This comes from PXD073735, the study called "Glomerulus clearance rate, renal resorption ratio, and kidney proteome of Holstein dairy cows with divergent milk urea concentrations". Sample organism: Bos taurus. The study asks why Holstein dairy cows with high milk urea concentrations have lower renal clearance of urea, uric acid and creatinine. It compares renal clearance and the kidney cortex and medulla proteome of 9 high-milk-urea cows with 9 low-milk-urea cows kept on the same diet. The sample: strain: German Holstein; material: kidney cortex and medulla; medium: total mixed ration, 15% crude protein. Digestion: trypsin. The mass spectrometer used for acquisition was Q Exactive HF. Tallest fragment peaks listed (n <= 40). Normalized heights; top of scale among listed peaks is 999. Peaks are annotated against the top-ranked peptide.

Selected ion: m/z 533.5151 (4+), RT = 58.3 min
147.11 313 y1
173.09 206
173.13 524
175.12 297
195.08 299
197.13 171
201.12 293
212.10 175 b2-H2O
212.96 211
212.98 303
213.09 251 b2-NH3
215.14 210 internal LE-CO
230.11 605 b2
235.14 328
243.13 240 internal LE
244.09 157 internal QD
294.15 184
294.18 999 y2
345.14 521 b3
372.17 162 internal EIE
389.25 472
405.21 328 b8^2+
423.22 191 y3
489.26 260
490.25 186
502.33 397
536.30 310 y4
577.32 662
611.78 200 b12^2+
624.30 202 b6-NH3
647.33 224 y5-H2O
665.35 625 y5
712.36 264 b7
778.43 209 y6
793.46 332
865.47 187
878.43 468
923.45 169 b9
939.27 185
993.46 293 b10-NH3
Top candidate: TQDPAKAPNSPDMLEIEFK (99%)
PTMs: none
Elemental formula: C93H147N23O32S
Mass error: +0.5 ppm
Matched intensity: 53%
Bonds covered: 12 of 18
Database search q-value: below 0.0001
Protein match: Argininosuccinate synthase (ASS1, P14568)
Protein's organism: Bos taurus
Precursor neutral mass: 2130.031 Da